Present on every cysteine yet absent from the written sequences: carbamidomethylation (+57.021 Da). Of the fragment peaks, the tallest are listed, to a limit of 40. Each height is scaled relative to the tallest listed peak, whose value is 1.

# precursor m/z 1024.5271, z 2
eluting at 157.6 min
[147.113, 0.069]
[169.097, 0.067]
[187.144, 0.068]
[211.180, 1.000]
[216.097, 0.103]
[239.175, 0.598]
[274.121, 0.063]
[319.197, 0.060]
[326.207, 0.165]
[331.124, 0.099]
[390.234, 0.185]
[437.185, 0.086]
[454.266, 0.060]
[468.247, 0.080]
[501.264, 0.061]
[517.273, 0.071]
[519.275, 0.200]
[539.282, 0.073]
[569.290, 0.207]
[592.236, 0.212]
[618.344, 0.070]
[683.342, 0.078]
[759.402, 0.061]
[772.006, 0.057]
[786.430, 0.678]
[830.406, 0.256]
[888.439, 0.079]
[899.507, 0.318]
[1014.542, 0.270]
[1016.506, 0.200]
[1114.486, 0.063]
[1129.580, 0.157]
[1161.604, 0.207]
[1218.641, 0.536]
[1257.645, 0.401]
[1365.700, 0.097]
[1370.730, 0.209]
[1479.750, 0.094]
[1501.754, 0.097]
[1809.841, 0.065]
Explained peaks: 147.113: y1, 319.197: y3, 390.234: y4, 519.275: y5, 618.344: y6, 786.430: y8, 899.507: y9, 1014.542: y10, 1161.604: y11, 1218.641: y12, 1365.700: y13, 1479.750: y14, 1809.841: y17, 239.175: b2, 326.207: b3, 454.266: b4, 569.290: b5, 683.342: b6, 830.406: b7, 501.264: y5-H2O, 211.180: a2, 169.097: int. PA, 216.097: int. SQ, 331.124: int. SQD, 468.247: int. PAVEA, 539.282: int. PAVEAA
ID: (+26)-LVSQDNFGFDLPAVEAATK
Assignment confidence: 0.85
Also possible: none close
Error: +6.6 ppm | Share of listed intensity explained: 76% | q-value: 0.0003 | Species: Mus musculus | Precursor neutral mass: 2047.040 Da | Stretches of unproven order: L1-V2, P12-A13, A17-T18

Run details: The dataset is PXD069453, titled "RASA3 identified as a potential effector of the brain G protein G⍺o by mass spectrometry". The sample under study is from Mus musculus. Experimental condition: material: whole brain lysate immunoprecipitate; treatment: control IgG IP; extract: gel plug in-gel tryptic digest. Protease used: trypsin. Source instrument: Q Exactive Plus.